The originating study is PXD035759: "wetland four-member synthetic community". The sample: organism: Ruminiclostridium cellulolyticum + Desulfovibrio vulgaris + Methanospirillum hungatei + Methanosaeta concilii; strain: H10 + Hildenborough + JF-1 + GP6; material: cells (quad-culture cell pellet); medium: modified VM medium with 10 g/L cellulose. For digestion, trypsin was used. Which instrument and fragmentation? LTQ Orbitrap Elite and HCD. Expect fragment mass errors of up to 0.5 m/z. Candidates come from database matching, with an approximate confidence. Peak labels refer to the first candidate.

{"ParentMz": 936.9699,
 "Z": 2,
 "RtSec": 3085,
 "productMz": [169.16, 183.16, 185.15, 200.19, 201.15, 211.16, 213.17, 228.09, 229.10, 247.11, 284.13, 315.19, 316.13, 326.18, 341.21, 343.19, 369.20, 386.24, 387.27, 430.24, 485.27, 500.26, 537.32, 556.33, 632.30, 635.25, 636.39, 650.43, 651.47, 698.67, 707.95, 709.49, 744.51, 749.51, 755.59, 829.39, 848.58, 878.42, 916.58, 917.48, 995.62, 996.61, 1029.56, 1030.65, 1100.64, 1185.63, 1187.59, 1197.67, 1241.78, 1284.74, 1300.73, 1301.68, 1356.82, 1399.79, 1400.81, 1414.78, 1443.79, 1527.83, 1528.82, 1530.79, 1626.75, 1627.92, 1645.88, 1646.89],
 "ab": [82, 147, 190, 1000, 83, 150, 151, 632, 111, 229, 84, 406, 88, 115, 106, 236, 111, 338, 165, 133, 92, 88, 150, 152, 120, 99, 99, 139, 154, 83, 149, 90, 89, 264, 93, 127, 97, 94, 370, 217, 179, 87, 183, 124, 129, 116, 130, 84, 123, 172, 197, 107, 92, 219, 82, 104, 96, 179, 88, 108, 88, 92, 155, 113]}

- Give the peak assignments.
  {"y2 +LD": 247.11, "y6": 709.49, "y9 +NAT": 995.62, "y11 +FV": 1241.78, "y12 +D": 1356.82, "y13 +S": 1443.79, "y14 +S": 1530.79, "y15 +D": 1645.88, "b2 +NL": 228.09, "b3 +D": 343.19, "b4 +S": 430.24, "b6 +SD": 632.30, "b8 +FV": 878.42, "b12²⁺": 651.47, "b13 +I": 1414.78, "b13²⁺": 707.95, "b14 +L": 1527.83, "b15 +V": 1626.75, "b2-NH3": 211.16, "b3-NH3": 326.18, "b5-NH3": 500.26, "a2": 200.19, "a3": 315.19, "y9 iso1": 996.61, "b14 iso1": 1528.82, "b15 iso1": 1627.92, "y15 iso1": 1646.89}

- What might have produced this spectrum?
  NLDSSDFVNATHILVLD
Estimated confidence: near certain

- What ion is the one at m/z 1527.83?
  m/z 1527.83 represents b14, namely the first 14 residues (NLDSSDFVNATHIL), charge 1+.

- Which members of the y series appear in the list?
  y2, y6, y9, y11, y12, y13, y14 and y15.

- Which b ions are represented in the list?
  b2, b3, b4, b6, b8, b12, b13, b14 and b15.

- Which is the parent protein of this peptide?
  Uncharacterized protein (Ccel_0402, B8I5X0, Ruminiclostridium cellulolyticum), residues 322 to 338.